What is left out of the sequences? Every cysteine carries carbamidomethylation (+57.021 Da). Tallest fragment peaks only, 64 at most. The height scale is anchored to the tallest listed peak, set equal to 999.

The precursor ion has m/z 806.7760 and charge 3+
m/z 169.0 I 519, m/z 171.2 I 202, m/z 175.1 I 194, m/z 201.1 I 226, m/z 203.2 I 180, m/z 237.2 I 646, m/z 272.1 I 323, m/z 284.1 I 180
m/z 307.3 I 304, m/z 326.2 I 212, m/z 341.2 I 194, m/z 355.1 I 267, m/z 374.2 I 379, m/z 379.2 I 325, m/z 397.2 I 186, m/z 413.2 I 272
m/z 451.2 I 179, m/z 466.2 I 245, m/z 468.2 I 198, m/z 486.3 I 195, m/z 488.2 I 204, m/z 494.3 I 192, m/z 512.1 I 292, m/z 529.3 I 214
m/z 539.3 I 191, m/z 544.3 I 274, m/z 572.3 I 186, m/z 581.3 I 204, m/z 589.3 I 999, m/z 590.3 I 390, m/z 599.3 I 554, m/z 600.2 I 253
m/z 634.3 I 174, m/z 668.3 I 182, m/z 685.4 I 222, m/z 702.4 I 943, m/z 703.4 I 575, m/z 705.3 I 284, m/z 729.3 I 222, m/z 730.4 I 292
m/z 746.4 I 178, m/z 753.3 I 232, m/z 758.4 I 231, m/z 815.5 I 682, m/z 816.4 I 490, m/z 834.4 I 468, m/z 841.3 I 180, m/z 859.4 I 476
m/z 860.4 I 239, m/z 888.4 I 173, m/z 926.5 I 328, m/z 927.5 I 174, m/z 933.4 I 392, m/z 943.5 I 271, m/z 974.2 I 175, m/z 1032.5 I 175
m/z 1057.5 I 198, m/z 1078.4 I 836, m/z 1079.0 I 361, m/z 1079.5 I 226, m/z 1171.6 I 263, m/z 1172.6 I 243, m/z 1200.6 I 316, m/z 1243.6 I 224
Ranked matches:
* TTSTLLFSPVEADLQLLTNNLK (fairly confident)
Modifications: none
Elemental formula: C108H180N26O36
Calculated mass: 2417.3054 Da
Precursor mass error: +0.3 ppm
Cleavages seen: 8 of 21
Protein: Trans-hexaprenyltranstransferase (Tery_0157, Q11A23)
Position in protein: 2-23
Residues the ladder does not order: S3-A12, D13-L14, N20-K22
Marked peaks:
589.3,y5
702.4,y6
815.5,y7
599.3,b6-H2O
859.4,b16++
590.3,y5 13C
374.2,y3
272.1,b3-H2O
943.5,y8
1171.6,y10
600.2,b6-H2O 13C
1172.6,y10 13C
685.4,y6-NH3
729.3,b14-H2O++
488.2,y4
486.3,b5-H2O
175.1,a2
572.3,y5-NH3
203.2,b2
746.4,b7-H2O

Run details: The sample was prepared from Trichodesmium erythraeum IMS101. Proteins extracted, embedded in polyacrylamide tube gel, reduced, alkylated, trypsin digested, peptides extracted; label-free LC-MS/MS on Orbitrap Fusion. Experimental condition: strain: IMS101. Digest: trypsin. Data were collected on Orbitrap Fusion. Expect fragment mass errors of up to 0.5 m/z.